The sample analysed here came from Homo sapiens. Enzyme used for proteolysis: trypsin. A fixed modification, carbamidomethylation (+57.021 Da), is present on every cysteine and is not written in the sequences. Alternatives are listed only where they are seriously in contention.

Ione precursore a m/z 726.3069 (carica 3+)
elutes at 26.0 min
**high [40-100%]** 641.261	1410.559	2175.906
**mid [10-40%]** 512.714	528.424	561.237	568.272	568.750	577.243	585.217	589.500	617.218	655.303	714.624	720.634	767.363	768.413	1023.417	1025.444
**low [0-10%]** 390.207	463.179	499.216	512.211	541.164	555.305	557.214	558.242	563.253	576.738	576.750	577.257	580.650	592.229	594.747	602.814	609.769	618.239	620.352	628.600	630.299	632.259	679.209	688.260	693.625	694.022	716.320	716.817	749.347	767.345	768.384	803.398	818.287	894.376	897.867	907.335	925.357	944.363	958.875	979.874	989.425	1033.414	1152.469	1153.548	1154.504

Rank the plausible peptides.
LSETHGY(ph)GVQEEFTEENK (prob. 0.99)

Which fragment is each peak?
{"b8^2+": 463.179, "b9^2+": 512.714, "b5": 568.272, "y9-NH3^2+": 568.750, "b10^2+": 576.738, "y9^2+": 577.257, "b11-H2O^2+": 632.259, "b11^2+": 641.261, "y11^2+": 655.303, "p-NH3^3+": 720.634, "y6-H2O": 749.347, "y6": 767.363, "b15^2+": 894.376, "b8-H2O": 907.335, "b8": 925.357, "b16^2+": 958.875, "y17-H2O^2+": 1023.417, "y8": 1025.444, "b10": 1152.469, "b12": 1410.559}

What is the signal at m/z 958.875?
m/z: 958.875 | Ion: b16^2+ | Description: the first 16 residues (LSETHGYGVQEEFTEE), charge 2+

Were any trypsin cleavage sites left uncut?
There are none.

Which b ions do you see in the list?
b5, b8, b9, b10, b11, b12, b15 and b16.